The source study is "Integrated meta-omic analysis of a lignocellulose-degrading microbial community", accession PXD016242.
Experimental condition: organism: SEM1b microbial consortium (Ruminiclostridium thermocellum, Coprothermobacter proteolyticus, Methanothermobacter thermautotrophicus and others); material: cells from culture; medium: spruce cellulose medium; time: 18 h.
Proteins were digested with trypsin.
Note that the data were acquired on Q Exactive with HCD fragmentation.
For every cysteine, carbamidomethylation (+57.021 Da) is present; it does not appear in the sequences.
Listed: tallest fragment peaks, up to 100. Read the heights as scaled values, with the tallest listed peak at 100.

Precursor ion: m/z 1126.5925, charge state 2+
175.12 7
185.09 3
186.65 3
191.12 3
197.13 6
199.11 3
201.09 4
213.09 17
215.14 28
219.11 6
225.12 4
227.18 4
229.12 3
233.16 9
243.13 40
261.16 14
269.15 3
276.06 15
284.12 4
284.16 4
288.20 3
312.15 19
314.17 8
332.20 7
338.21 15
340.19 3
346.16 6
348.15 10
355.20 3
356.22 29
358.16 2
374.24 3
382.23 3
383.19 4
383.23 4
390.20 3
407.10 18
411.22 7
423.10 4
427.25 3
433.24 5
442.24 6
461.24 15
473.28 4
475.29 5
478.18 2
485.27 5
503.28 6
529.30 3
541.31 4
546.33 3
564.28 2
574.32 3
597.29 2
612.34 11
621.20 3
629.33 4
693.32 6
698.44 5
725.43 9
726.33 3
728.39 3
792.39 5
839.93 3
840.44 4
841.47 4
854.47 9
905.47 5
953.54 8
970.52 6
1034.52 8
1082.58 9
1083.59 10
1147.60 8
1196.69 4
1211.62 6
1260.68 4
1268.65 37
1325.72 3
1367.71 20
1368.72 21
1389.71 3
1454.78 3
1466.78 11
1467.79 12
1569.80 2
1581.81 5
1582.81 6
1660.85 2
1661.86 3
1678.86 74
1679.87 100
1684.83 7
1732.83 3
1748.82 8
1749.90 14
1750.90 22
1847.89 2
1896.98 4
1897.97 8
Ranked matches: {"EILFAPDVVGEEVELAVN(-17.03)GLR": 0.70}
Measured neutral mass: 2251.170 Da
What each peak is:
1679.87	y_16 iso1
1678.86	y_16
243.13	b_2
1268.65	y_12
356.22	b_3
215.14	a_2
1750.90	y_17 iso1
1368.72	y_13 iso1
1367.71	y_13
312.15	PDV internal
213.09	PD internal
338.21	b_3-H2O
1749.90	y_17
261.16	LF internal
1467.79	y_14 iso1
1466.78	y_14
612.34	y_6
1083.59	y_10 iso1
854.47	y_8
725.43	y_7
1082.58	y_10
233.16	LF-CO internal
314.17	DVV internal
1897.97	y_18 iso1
953.54	y_9
411.22	PDVV internal
175.12	y_1
332.20	LFA internal
442.24	y_4
1211.62	y_11
219.11	FA internal
503.28	b_4
1582.81	y_15 iso1
485.27	b_4-H2O
475.29	a_4
1581.81	y_15
383.19	APDV internal
227.18	IL internal
840.44	y_16(2+) iso1
1896.98	y_18
541.31	y_5
284.12	APD internal
225.12	b_2-H2O
229.12	EV internal
288.20	y_2
546.33	a_5
839.93	y_16(2+)
574.32	b_5
1661.86	y_16-H2O iso1
191.12	FA-CO internal
185.09	PD-CO internal
374.24	ILF internal
1660.85	y_16-H2O
597.29	PDVVGE internal
358.16	EEV internal